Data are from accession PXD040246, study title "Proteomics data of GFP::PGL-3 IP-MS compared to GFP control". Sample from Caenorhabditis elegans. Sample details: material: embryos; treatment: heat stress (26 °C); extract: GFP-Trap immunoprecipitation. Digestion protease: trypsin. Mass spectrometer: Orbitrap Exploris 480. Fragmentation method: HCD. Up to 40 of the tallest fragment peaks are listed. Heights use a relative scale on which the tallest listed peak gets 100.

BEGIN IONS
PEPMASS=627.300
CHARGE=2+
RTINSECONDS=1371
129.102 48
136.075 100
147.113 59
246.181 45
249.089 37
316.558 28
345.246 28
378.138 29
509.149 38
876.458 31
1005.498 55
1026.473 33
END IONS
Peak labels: 147.113 -> y(1)+ | 1005.498 -> y(9)+ | 129.102 -> y(1)-H2O+ | 246.181 -> y(2)+ | 249.089 -> b(2)+ | 876.458 -> y(8)+ | 378.138 -> b(3)+ | 345.246 -> y(3)+
Top candidate: M(+15.99)TETDDSLVVK, probability 99%
PTMs: oxidation on M1; Chemical formula: C51H88N12O22S; Calculated monoisotopic mass: 1252.5857 Da; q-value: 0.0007; Precursor neutral mass: 1252.585 Da; Stretches of unproven order: M1-T2, T4-L8